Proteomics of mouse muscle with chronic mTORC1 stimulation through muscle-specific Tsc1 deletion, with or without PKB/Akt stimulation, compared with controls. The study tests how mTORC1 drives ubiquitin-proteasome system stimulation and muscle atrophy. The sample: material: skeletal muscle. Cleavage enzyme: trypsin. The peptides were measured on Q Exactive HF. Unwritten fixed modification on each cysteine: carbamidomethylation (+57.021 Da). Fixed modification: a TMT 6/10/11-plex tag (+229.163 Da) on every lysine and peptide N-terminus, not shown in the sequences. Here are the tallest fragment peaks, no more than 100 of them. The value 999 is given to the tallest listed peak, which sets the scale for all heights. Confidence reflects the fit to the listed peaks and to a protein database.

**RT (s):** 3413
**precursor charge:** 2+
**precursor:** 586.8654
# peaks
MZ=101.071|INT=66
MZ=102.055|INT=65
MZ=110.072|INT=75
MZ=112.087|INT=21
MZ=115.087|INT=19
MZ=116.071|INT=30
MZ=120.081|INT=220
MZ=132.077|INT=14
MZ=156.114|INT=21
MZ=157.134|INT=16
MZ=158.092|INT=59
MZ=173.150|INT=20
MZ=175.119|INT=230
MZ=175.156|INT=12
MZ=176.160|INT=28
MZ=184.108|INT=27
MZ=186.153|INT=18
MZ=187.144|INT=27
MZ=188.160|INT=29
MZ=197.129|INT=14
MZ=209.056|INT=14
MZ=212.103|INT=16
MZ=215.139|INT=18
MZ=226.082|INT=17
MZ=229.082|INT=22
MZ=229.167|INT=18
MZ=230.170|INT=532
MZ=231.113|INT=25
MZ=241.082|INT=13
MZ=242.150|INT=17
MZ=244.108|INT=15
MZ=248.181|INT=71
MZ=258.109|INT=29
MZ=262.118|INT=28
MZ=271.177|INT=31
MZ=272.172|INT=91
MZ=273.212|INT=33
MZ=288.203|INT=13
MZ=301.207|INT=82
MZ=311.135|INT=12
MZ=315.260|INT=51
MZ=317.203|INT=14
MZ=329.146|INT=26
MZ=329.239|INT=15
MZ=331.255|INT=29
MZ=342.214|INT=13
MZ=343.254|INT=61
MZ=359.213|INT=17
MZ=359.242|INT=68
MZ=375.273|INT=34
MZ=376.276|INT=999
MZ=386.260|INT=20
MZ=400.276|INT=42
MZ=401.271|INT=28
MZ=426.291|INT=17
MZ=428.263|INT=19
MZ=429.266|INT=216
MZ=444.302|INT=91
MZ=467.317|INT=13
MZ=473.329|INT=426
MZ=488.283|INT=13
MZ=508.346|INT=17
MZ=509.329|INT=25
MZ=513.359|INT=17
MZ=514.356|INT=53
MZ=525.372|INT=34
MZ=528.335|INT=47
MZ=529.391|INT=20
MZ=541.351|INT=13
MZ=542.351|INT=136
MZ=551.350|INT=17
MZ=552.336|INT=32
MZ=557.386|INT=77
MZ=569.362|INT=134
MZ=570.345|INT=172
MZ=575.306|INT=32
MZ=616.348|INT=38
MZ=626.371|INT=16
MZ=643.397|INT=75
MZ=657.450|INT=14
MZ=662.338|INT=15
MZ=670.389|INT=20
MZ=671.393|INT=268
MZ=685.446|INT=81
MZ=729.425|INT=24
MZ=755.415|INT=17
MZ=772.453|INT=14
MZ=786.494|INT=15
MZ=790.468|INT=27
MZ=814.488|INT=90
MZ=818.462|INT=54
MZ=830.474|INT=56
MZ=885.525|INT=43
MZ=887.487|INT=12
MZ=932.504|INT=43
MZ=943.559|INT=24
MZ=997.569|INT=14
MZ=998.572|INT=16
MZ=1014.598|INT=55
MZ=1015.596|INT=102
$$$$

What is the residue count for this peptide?
8 amino acid residues.

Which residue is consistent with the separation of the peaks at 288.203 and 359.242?
The residue matching the gap of 71.039 is alanine (A), residue mass 71.037.

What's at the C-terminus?
The residue is arginine (R).

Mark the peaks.
175.12: y1
288.20: y2
359.24: y3
488.28: y4
729.43: y6
830.47: y7
343.25: b1
444.30: b2
557.39: b3
685.45: b4
814.49: b5
885.53: b6
158.09: y1-NH3
271.18: y2-NH3
342.21: y3-NH3
426.29: b2-H2O
315.26: a1
529.39: a3
657.45: a4
786.49: a5
101.07: immonium Q
102.06: immonium E
112.09: immonium R-NH3
230.17: whole tag

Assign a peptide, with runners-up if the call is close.
LTIQEALR (99%)

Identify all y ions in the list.
y1, y2, y3, y4, y6 and y7.

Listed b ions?
b1, b2, b3, b4, b5 and b6.